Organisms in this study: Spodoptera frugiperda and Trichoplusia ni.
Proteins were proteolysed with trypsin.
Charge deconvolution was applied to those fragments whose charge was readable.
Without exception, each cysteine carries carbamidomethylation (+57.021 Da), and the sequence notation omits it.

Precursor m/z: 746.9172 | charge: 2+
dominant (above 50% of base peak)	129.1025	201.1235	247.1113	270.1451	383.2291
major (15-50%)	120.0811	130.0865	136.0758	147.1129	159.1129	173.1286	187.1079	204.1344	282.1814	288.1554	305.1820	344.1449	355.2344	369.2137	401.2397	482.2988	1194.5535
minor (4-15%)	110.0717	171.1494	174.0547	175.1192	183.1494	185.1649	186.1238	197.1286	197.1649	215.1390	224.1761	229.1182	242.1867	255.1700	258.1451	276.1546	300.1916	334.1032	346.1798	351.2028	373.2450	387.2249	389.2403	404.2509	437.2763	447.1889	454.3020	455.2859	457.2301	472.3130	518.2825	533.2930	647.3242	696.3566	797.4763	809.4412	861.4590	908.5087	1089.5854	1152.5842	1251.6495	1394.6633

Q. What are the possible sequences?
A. {"KLVDEVIYEVTGK": "very high"}

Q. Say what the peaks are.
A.
y1-H2O	129.1025
y1-NH3	130.0865
Y immonium	136.0758
y1	147.1129
y2-H2O	186.1238
y2-NH3	187.1079
y2	204.1344
b2-H2O	224.1761
b2	242.1867
internal VTG	258.1451
y3-NH3	288.1554
y3	305.1820
internal VDE	344.1449
y4-NH3	387.2249
y4	404.2509
internal LVDE	457.2301
y5	533.2930
y6	696.3566
b7	797.4763
y7	809.4412
y8	908.5087
b9	1089.5854
y10	1152.5842
y11	1251.6495

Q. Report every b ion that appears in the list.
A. b2, b7 and b9.

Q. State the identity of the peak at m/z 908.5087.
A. At m/z 908.5087 the ion is y8, which denotes the last 8 residues (VIYEVTGK), charge 1+.

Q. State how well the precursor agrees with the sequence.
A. With a calculated m/z of 746.9165, the error comes to +0.9 ppm.

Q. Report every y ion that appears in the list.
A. y1, y2, y3, y4, y5, y6, y7, y8, y10 and y11.